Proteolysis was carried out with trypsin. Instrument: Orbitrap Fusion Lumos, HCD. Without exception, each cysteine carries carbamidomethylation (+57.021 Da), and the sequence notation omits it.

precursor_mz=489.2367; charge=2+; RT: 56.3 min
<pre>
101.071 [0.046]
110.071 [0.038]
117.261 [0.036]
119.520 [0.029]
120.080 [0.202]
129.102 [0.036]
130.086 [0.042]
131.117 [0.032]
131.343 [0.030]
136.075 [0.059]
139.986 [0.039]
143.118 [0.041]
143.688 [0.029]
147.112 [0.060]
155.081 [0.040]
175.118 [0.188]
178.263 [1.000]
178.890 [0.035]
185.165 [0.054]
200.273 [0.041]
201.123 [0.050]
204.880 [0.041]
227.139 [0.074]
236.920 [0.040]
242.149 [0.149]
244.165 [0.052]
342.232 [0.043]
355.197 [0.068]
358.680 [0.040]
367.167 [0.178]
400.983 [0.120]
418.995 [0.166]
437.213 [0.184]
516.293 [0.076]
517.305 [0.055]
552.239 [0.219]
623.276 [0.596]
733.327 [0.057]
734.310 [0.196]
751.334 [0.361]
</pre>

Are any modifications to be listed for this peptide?
Yes. Modification entry: acetylation on the N-terminus.

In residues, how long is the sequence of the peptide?
Residues: 8.

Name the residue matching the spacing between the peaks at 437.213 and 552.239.
Peak-to-peak difference 115.026; matches aspartate (D), residue mass 115.027.

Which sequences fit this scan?
[Acetyl]-ALQADFDR - near certain

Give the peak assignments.
ion	m/z
imm. Q	101.071
imm. F	120.080
y1+	175.118
b2+	227.139
internal LQ	242.149
b3+	355.197
y6-H2O++	367.167
y3+	437.213
y4+	552.239
y5+	623.276
y6-H2O+	733.327
y6-NH3+	734.310
y6+	751.334

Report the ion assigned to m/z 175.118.
m/z 175.118: y1+, the last residue (R), charge 1+.

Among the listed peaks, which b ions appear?
b2 and b3.

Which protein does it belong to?
Acyl-CoA binding domain containing 7 (ACBD7, A0A8I5NIB7, Papio anubis), residues 2 to 9.